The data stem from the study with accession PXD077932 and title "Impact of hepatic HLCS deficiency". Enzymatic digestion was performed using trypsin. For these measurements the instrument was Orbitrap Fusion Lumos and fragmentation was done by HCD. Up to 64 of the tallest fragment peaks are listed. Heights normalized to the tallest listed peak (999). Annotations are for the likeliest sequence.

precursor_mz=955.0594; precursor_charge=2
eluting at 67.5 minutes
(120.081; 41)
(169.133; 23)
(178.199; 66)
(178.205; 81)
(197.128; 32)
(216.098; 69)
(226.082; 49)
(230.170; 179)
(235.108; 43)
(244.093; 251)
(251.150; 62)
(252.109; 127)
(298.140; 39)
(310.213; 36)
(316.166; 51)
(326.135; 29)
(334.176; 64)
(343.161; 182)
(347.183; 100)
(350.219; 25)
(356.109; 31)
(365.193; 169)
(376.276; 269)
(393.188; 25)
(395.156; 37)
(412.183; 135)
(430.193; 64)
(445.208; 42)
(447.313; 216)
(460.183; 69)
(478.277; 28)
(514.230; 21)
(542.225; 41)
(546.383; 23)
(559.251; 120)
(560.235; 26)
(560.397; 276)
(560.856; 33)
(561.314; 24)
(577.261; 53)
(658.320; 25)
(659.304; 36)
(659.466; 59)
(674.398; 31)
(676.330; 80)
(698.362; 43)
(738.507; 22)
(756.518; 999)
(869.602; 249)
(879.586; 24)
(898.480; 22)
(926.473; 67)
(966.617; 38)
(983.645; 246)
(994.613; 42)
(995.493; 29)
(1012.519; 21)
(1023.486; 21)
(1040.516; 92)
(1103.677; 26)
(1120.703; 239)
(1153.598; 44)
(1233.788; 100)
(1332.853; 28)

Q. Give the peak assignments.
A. 376.276: y1+ +K(tmt); 447.313: y2+ +A; 560.397: y3+ +L; 659.466: y4+ +V; 756.518: y5+ +P; 869.602: y6+ +L; 983.645: y7+ +N; 1120.703: y8+ +H; 560.856: y8++; 1233.788: y9+ +I; 1332.853: y10+ +V; 244.093: b2+ +NE; 343.161: b3+ +V; 430.193: b4+ +S; 577.261: b5+ +F; 676.330: b6+ +V; 926.473: b8+ +IH; 1040.516: b9+ +N; 1153.598: b10+ +L; 966.617: y7-NH3+; 1103.677: y8-NH3+; 226.082: b2-H2O+; 326.135: b3-NH3+; 412.183: b4-H2O+; 559.251: b5-H2O+; 560.235: b5-NH3+; 658.320: b6-H2O+; 659.304: b6-NH3+; 1023.486: b9-NH3+; 216.098: a2+; 898.480: a8+; 1012.519: a9+; 169.133: internal PV-CO; 197.128: internal PV; 235.108: internal SF; 251.150: internal IH; 252.109: internal HN; 310.213: internal LPV; 316.166: internal VSF-H2O; 334.176: internal VSF; 350.219: internal VIH; 365.193: internal IHN; 478.277: internal IHNL; 120.081: imm(F); 230.170: tag ion

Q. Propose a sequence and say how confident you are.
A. NEVSFVIHNLPVLAK(tmt) 99%